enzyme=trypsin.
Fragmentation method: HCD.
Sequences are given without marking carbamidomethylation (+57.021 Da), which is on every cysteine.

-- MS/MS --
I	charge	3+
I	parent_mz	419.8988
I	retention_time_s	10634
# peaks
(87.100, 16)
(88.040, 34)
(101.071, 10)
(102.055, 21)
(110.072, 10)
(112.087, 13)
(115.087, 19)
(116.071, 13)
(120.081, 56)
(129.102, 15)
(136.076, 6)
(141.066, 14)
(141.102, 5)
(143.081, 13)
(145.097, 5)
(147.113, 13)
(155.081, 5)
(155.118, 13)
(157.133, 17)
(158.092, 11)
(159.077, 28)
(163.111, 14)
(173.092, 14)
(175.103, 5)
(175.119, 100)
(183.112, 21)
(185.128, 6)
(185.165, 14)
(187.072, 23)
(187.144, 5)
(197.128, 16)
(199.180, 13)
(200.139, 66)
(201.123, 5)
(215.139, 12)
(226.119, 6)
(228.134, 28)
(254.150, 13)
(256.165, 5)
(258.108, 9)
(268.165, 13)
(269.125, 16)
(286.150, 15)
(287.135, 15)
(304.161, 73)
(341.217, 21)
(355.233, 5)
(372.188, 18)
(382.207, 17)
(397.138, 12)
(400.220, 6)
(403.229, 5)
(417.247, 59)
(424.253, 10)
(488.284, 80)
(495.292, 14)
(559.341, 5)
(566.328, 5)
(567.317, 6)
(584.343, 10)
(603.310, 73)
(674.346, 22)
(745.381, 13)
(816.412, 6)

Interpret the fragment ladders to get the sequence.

Precursor (3+) at m/z 419.8988: neutral mass 1256.675 Da.

y series from the C-terminal end, starting value H2O + H+ (19.018):
y1 175.119: +156.101 = R
y2 304.161: +129.042 = E
y3 417.247: +113.086 = L/I
y4 488.284: +71.037 = A
y5 603.310: +115.026 = D
y6 674.346: +71.036 = A
y7 745.381: +71.035 = A
y8 816.412: +71.031 = A
Remainder from the last y ion to MH+: 441.27 = a gap that this step does not resolve

We read the b series from the N-terminus, starting from a proton (1.007):
b2 228.134: +227.127 = perhaps A + R, or L/I + N, or Q + V (order unknown)
b3 341.217: +113.083 = L/I
b 584.343: +243.126 = perhaps D + K, or R + S (order unknown)

Given the precursor mass, the b ion at 341.217 and the y ion at 816.412 break bonds that are 101.06 apart: T

From these steps alone: [227.127]LTAAADALER. I and L are not distinguished.

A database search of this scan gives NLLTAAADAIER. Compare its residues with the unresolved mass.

NL accounts for the 227.127 gap (calc. 227.127).
The whole peptide comes to 1256.672 Da, against 1256.675 measured.

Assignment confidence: almost certain, 99%
Identified fragments: 175.119: y1 | 488.284: y4 | 304.161: y2 | 603.310: y5 | 200.139: a2 | 417.247: y3 | 88.040: imm(D) | 159.077: int. AD-CO | 228.134: b2 | 187.072: int. AD | 674.346: y6 | 102.055: imm(E) | 341.217: b3 | 115.087: int. AA-CO | 157.133: int. AI-CO | 197.128: int. LT-H2O | 287.135: y2-NH3 | 286.150: y2-H2O | 173.092: int. TA | 495.292: b5-H2O | 745.381: y7 | 112.087: imm(R-NH3) | 143.081: int. AA | 215.139: int. LT | 158.092: y1-NH3 | 584.343: b6 | 424.253: b4-H2O | 258.108: int. AAD | 816.412: y8 | 567.317: b6-NH3 | 400.220: y3-NH3 | 185.128: int. AI | 145.097: int. TA-CO | 187.144: int. LT-CO | 566.328: b6-H2O | 155.081: int. TA-H2O